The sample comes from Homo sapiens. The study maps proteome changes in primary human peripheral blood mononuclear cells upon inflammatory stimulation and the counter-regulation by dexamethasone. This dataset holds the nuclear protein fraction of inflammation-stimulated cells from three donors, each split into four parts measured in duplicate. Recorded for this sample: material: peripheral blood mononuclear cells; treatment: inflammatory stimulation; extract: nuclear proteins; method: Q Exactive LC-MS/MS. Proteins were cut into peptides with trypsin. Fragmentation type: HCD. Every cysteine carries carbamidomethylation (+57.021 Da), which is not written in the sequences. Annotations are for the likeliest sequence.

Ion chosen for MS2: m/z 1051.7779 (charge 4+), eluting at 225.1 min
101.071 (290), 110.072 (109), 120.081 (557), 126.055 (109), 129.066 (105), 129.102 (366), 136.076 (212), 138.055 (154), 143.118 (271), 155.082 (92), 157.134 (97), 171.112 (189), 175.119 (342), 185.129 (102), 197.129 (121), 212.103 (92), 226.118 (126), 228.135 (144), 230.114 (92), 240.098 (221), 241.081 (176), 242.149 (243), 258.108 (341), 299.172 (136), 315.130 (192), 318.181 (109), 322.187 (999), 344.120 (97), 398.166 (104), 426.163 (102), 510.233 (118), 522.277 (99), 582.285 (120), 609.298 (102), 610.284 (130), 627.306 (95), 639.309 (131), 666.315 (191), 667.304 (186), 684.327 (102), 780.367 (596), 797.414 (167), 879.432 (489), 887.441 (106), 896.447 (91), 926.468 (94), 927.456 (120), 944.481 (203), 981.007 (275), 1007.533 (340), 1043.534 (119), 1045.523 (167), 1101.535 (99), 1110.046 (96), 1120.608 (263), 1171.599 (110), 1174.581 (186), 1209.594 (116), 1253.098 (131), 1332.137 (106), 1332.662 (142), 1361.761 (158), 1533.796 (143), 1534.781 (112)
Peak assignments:
m/z 175.119: y1 +R
m/z 322.187: y2 +F
m/z 666.315: y5 +TQD
m/z 780.367: y6 +N
m/z 879.432: y7 +V
m/z 1007.533: y8 +K
m/z 1120.608: y9 +L
m/z 1361.761: y11 +QI
m/z 1533.796: y13 +GD
m/z 981.007: y17++
m/z 1045.523: y18++ +E
m/z 1209.594: y21++ +AEQ
m/z 1253.098: y22++ +S
m/z 1332.137: y24++ +GT
m/z 185.129: b2 +LA
m/z 242.149: b3 +G
m/z 299.172: b4 +G
m/z 627.306: b7 +NDV
m/z 684.327: b8 +G
m/z 797.414: b9 +I
m/z 944.481: b10 +F
m/z 1043.534: b11 +V
m/z 1171.599: b13 +AG
m/z 887.441: y15-NH3++
m/z 510.233: b6-H2O
m/z 609.298: b7-H2O
m/z 610.284: b7-NH3
m/z 667.304: b8-NH3
m/z 926.468: b10-H2O
m/z 927.456: b10-NH3
m/z 157.134: a2
m/z 129.066: internal AG
m/z 143.118: internal GI-CO
m/z 171.112: internal GI
m/z 212.103: internal TQ-H2O
m/z 228.135: internal VAG
m/z 230.114: internal TQ
m/z 240.098: internal QE-H2O
m/z 258.108: internal QE
m/z 315.130: internal QEG
m/z 318.181: internal GIF
m/z 344.120: internal GGND
m/z 101.071: imm. Q
m/z 120.081: imm. F
Best match: LAGGNDVGIFVAGIQEGTSAEQEGLQEGDQILKVNTQDFR (99%)
PTMs: none
Molecular formula: C180H287N51O65
Calculated monoisotopic mass: 4203.0720 Da
Bonds covered: 23 of 39
Source protein: Tight junction protein 2 (TJP2, Q9UDY2)
Neutral mass: 4203.082 Da
Order not fixed by the main ion series: L1-A2, N5-V7, A12-G13, I14-E16, G17-T18, A20-Q22, G24-E27, G28-D29, Q30-I31, T36-D38